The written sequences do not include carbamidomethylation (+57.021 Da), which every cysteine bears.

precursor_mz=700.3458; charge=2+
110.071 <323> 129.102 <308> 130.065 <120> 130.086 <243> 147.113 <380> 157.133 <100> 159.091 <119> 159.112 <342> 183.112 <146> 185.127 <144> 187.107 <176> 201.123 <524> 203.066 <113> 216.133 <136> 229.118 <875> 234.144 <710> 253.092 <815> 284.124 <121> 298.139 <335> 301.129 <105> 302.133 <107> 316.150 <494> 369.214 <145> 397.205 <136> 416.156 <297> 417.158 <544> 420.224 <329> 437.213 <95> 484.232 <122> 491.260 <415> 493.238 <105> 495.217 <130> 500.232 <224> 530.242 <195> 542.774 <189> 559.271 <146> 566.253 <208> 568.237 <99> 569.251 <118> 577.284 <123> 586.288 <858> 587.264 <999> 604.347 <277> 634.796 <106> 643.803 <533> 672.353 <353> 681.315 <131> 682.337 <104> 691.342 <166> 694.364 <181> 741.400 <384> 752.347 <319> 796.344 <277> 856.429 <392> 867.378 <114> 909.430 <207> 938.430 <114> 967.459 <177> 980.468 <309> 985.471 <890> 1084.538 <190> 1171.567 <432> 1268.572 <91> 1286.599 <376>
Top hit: IDSVEDHLAWSK - 99%
Molecular formula: C62H94N16O21
Share of listed intensity explained: 74%
Bond coverage: 11 of 11
Source protein: Peroxiredoxin-6 (PRDX6, P30041)
Location: 73-84
Species: Homo sapiens
Measured neutral mass: 1398.677 Da
Peak identities:
ion	m/z
immonium H	110.071
y1-H2O	129.102
y1-NH3	130.086
y1	147.113
internal-LA-CO	157.133
immonium W	159.091
internal-SV-CO	159.112
internal-LA	185.127
internal-SV	187.107
a2	201.123
internal-DS	203.066
y2-H2O	216.133
b2	229.118
y2	234.144
internal-DH	253.092
internal-DSV-H2O	284.124
b3-H2O	298.139
internal-DSV	302.133
b3	316.150
b4-H2O	397.205
y3	420.224
internal-DHLA	437.213
y8-H2O²⁺	484.232
y4	491.260
y8²⁺	493.238
internal-EDHL	495.217
y9²⁺	542.774
y10-H2O²⁺	577.284
y10²⁺	586.288
y5	604.347
y11-H2O²⁺	634.796
y11²⁺	643.803
p-H2O²⁺	691.342
y6	741.400
b7	796.344
y7	856.429
b8	909.430
y8-H2O	967.459
b9	980.468
y8	985.471
y9	1084.538
y10	1171.567
y11	1286.599

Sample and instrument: Biological source: Homo sapiens. Recorded for this sample: strain: HCA2-hTert; material: primary fibroblasts; genotype: ATG7 knockout; treatment: heavy SILAC labeling (13C6 Arg, 13C6 Lys); time: 6 days of labeling; medium: SILAC MEM with 15% dialyzed FBS; setting: confluent quiescent culture. The method of fragmentation was HCD.